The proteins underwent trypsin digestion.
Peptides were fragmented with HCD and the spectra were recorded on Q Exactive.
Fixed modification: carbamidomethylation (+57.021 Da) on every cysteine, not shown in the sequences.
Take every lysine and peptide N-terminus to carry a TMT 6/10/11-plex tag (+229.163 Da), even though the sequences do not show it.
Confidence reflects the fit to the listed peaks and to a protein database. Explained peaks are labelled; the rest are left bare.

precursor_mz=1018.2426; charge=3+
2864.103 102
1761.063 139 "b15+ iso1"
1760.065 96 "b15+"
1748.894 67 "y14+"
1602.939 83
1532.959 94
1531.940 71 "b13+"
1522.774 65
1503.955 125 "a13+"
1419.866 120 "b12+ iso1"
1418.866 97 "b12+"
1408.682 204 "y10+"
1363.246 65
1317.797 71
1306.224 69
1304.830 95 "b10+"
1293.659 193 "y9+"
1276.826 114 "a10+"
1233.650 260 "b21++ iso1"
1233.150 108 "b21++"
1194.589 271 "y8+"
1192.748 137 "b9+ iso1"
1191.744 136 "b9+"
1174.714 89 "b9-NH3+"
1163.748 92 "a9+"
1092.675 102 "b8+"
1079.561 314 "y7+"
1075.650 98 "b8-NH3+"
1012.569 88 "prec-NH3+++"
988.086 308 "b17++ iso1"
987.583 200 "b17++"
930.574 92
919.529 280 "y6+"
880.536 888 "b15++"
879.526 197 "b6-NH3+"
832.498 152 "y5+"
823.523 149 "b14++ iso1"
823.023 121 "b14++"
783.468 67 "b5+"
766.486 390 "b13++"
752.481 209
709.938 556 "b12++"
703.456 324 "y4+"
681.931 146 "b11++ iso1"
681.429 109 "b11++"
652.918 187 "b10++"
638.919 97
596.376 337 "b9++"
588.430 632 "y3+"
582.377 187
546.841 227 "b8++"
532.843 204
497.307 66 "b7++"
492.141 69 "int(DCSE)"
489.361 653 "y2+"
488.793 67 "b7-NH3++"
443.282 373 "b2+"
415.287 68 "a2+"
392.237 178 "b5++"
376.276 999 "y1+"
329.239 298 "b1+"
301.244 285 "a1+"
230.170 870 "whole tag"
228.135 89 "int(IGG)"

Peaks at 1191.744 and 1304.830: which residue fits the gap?
That is a gap of 113.086, so it matches leucine or isoleucine (L/I) (residue mass 113.084).

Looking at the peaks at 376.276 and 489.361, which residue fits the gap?
Observed difference: 113.085. Matching residue: leucine or isoleucine (L/I). Residue mass: 113.084.

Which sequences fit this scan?
VNPSRLPVVIGGLLDVDCSEDVIK, near certain, 99%

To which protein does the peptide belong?
Clathrin heavy chain 1 (CLTC, Q00610), residues 807 to 830.

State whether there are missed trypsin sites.
n = 1; after R5.

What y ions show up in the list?
y1, y2, y3, y4, y5, y6, y7, y8, y9, y10 and y14.